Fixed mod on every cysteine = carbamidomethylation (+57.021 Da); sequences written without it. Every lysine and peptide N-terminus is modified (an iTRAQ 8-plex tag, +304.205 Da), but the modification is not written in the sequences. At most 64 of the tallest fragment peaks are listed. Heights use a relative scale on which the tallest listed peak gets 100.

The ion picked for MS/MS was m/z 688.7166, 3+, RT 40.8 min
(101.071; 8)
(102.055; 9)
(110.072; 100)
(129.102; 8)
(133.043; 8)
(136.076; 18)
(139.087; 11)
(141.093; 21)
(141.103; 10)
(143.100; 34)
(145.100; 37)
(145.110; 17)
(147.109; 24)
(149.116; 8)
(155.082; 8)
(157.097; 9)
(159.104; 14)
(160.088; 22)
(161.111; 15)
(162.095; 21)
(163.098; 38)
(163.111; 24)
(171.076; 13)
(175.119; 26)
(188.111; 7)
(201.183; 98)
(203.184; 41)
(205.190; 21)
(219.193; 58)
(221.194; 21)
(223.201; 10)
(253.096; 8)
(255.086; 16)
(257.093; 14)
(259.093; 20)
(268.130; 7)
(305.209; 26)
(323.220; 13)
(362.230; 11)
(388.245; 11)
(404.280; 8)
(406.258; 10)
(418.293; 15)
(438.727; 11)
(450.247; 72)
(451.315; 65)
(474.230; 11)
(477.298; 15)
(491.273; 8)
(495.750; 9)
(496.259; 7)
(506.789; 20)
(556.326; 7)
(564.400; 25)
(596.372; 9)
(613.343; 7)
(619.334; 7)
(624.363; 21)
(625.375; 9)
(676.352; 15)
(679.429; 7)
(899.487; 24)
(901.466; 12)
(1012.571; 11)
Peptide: PRPEDIVNCDLK, secure
PTMs: only the fixed ones
Molecular formula: C75[13C]14H150N24[15N]2O27S
Theoretical neutral mass: 2063.1295 Da
Intensity explained: 20%
Cleavages seen: 7 of 11
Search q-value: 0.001
Protein match: Alpha-parvin (PARVA, Q9NVD7)
Location: 344-355
Species: Homo sapiens
Precursor neutral mass: 2063.128 Da
Assignments:
(101.071; 8) unassigned
(102.055; 9) E immonium
(110.072; 100) unassigned
(129.102; 8) unassigned
(133.043; 8) C(cam) immonium
(136.076; 18) unassigned
(139.087; 11) unassigned
(141.093; 21) unassigned
(141.103; 10) unassigned
(143.100; 34) unassigned
(145.100; 37) unassigned
(145.110; 17) unassigned
(147.109; 24) unassigned
(149.116; 8) unassigned
(155.082; 8) unassigned
(157.097; 9) unassigned
(159.104; 14) unassigned
(160.088; 22) unassigned
(161.111; 15) unassigned
(162.095; 21) unassigned
(163.098; 38) unassigned
(163.111; 24) unassigned
(171.076; 13) unassigned
(175.119; 26) unassigned
(188.111; 7) unassigned
(201.183; 98) unassigned
(203.184; 41) unassigned
(205.190; 21) unassigned
(219.193; 58) unassigned
(221.194; 21) unassigned
(223.201; 10) unassigned
(253.096; 8) unassigned
(255.086; 16) unassigned
(257.093; 14) unassigned
(259.093; 20) unassigned
(268.130; 7) unassigned
(305.209; 26) unassigned
(323.220; 13) unassigned
(362.230; 11) unassigned
(388.245; 11) unassigned
(404.280; 8) unassigned
(406.258; 10) unassigned
(418.293; 15) unassigned
(438.727; 11) unassigned
(450.247; 72) b5++
(451.315; 65) y1+
(474.230; 11) unassigned
(477.298; 15) unassigned
(491.273; 8) unassigned
(495.750; 9) unassigned
(496.259; 7) unassigned
(506.789; 20) b6++
(556.326; 7) b7++
(564.400; 25) y2+
(596.372; 9) unassigned
(613.343; 7) b8++
(619.334; 7) unassigned
(624.363; 21) unassigned
(625.375; 9) unassigned
(676.352; 15) unassigned
(679.429; 7) y3+
(899.487; 24) b5+
(901.466; 12) unassigned
(1012.571; 11) b6+

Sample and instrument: Taxonomy: Homo sapiens. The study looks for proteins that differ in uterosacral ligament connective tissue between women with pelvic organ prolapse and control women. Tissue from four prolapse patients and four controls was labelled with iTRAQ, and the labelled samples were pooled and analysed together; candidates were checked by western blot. Experimental condition: material: uterosacral ligament connective tissue. Proteins were proteolysed with trypsin. Instrument | Q Exactive.